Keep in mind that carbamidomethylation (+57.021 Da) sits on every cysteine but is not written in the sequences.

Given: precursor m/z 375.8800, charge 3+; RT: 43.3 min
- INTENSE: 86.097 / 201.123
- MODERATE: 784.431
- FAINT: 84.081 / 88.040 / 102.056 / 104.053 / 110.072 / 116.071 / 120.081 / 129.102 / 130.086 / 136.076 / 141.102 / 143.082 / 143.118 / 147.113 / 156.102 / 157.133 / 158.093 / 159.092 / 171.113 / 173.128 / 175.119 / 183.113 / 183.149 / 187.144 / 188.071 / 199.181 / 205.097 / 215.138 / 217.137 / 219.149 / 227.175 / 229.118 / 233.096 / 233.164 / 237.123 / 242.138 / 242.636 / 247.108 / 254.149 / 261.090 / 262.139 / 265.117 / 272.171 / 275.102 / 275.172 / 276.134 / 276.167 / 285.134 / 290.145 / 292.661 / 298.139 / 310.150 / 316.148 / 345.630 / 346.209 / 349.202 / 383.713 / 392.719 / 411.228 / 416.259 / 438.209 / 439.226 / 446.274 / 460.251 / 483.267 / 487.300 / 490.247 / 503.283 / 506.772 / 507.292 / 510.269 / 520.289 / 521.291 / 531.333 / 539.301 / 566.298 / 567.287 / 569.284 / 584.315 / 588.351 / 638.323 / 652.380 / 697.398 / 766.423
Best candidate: IDISLTHAGAK
Confidence in the match: 99%
Could also be: n/a
Mods: none | Calculated monoisotopic mass: 1124.6190 Da | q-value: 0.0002
Fragment annotation: 86.097 (immonium L/I) | 201.123 (a2) | 784.431 (y8) | 229.118 (b2) | 584.315 (y6) | 392.719 (y8++) | 129.102 (y1-H2O) | 697.398 (y7) | 147.113 (y1) | 346.209 (y4) | 483.267 (y5) | 84.081 (immonium K-NH3) | 110.072 (immonium H) | 130.086 (y1-NH3) | 187.144 (int. LT-CO) | 383.713 (y8-H2O++) | 298.139 (int. DIS-H2O) | 316.148 (int. DIS) | 292.661 (y6++) | 275.172 (y3) | 766.423 (y8-H2O) | 88.040 (immonium D) | 349.202 (y7++) | 506.772 (y10++) | 215.138 (int. LT) | 411.228 (b4-H2O) | 567.287 (y6-NH3) | 310.150 (int. THA) | 242.138 (y5++)

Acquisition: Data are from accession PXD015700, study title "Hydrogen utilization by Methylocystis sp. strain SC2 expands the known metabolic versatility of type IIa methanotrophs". Sample from Methylocystis hydrogenophila. Sample details: strain: SC2; material: cells. Proteins were proteolysed with trypsin. Data were collected on Q Exactive.